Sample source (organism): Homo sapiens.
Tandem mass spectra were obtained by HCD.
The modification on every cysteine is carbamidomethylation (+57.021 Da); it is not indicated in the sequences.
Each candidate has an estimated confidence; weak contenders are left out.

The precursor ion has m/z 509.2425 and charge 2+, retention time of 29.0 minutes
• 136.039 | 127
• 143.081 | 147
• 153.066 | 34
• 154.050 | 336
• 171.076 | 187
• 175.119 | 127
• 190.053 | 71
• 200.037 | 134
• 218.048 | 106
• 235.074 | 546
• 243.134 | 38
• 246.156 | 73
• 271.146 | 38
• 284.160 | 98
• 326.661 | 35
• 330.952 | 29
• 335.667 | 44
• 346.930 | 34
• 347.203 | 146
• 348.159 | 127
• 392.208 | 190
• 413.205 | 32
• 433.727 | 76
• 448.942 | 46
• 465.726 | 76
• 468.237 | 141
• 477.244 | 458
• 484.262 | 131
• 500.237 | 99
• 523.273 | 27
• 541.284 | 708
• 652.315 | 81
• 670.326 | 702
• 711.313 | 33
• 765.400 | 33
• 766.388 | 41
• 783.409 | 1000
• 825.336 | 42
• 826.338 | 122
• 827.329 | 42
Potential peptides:
1) SM(+15.99)LEGHTAR (0.99)
Mods: oxidation on M2
Formula: C40H68N14O15S
Precursor mass error: -0.5 ppm
Cleavages seen: 8 of 8
Observed mass: 1016.470 Da
Explained peaks: 171.08 (b2-CH4SO) | 175.12 (y1) | 235.07 (b2) | 243.13 (int(LE)) | 246.16 (y2) | 271.15 (y5 2+) | 284.16 (b3-CH4SO) | 326.66 (y6-H2O 2+) | 335.67 (y6 2+) | 347.20 (y3) | 348.16 (b3) | 392.21 (y7 2+) | 413.21 (b4-CH4SO) | 433.73 (y8-CH4SO 2+) | 465.73 (y8 2+) | 477.24 (precursor-CH4SO 2+) | 484.26 (y4) | 500.24 (precursor-H2O 2+) | 523.27 (y5-H2O) | 541.28 (y5) | 652.32 (y6-H2O) | 670.33 (y6) | 765.40 (y7-H2O) | 766.39 (y7-NH3) | 783.41 (y7)